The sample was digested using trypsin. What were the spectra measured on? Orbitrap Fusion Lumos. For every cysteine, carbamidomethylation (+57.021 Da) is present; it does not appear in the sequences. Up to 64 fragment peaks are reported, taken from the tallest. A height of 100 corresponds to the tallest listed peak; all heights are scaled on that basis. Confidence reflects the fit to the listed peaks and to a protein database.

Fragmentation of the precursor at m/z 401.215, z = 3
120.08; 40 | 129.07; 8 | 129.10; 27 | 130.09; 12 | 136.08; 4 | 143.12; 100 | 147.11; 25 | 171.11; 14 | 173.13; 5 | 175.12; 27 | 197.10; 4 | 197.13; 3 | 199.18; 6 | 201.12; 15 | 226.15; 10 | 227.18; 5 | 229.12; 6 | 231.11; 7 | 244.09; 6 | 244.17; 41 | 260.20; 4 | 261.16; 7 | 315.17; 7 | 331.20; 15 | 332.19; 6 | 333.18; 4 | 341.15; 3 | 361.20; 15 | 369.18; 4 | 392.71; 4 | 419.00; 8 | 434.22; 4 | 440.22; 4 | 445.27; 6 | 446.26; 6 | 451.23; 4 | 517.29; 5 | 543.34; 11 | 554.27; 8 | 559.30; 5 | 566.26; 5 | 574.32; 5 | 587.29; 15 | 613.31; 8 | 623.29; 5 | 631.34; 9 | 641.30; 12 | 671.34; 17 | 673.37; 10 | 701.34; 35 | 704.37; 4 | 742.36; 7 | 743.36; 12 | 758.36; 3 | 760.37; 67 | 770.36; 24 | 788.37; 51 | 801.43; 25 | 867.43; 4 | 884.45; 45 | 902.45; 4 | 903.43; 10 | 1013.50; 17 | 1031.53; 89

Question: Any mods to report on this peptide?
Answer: None.

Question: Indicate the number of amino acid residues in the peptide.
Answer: 11 amino acid residues.

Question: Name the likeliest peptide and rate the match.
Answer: {"GLFGRPENSPK": "99%"}

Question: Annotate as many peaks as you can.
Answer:
120.08 imm(F)
129.10 y1-H2O
130.09 y1-NH3
143.12 a2
147.11 y1
171.11 b2
226.15 y2-H2O
244.09 int EN
244.17 y2
331.20 y3
341.15 int PEN
361.20 int FGR
434.22 y8-NH3^2
671.34 y6
867.43 y8-NH3
1031.53 y9